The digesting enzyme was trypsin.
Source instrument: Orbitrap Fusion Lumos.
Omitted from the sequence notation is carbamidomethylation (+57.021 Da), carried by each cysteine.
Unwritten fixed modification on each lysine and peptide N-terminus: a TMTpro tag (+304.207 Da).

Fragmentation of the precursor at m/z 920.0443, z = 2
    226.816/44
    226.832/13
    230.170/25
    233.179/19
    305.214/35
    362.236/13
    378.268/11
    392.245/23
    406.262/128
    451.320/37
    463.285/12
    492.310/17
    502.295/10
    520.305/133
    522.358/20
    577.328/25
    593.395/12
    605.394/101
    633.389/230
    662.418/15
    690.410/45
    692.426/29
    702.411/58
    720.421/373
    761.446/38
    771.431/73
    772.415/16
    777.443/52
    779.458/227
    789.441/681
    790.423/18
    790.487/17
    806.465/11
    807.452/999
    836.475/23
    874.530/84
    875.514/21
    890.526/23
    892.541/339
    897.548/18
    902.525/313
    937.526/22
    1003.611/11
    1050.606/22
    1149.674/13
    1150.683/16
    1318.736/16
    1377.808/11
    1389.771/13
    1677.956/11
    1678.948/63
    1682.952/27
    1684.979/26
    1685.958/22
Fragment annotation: none
Putative peptide: unidentified
Observed mass: 1838.074 Da